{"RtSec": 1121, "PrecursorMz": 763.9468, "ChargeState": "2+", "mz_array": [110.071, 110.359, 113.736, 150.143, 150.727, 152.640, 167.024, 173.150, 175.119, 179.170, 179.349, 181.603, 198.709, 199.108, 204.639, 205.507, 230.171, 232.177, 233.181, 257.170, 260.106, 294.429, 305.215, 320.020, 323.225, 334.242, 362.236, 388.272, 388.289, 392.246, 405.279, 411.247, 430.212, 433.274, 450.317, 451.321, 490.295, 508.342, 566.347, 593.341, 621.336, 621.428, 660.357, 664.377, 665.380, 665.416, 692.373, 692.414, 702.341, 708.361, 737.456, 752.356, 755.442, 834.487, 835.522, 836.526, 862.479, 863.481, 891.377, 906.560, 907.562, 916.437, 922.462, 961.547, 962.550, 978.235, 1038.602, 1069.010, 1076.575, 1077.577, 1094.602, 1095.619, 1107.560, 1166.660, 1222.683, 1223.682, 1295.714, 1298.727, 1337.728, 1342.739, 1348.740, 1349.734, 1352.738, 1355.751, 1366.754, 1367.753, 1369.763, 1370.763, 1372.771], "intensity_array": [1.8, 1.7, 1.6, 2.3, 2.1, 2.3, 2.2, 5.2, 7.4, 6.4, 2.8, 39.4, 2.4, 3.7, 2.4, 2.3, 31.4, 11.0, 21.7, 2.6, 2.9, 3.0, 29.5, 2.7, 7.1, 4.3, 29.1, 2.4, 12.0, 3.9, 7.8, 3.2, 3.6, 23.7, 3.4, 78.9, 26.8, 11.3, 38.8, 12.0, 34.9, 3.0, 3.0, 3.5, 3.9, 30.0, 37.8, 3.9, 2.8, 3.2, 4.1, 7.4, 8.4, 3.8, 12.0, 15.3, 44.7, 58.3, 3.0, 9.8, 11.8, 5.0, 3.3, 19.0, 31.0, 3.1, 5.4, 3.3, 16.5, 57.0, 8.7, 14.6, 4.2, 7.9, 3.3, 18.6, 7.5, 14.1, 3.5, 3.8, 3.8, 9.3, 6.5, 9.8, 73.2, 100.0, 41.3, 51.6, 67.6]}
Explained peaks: y1 (451.321), y2 (566.347), y3 (665.416), y5 (835.522), y6 (906.560), b1 (362.236), b2 (433.274), b3 (490.295), b4 (621.336), b5 (692.373), b7 (862.479), b8 (961.547), b9 (1076.575), a1 (334.242), a2 (405.279), a4 (593.341), a5 (664.377), a7 (834.487), int. AGM (260.106), tag ion (305.215)
Peptide: (tmtpro)-GAGMAAVVDK(tmtpro) (prob. 99%)
Modifications: a TMTpro tag on the N-terminus and a TMTpro tag on K10; Theoretical neutral mass: 1525.8783 Da; Precursor mass error: +0.5 ppm; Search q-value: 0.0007; Taxon: Mus musculus; Order not fixed by the main ion series: A6-V7

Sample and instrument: In terms of species, the sample is from Mus musculus. Sample details: multiplex: pooled TMTpro-16plex channels of mixed experimental conditions. Cleavage enzyme: trypsin. Setup: Orbitrap Eclipse, HCD.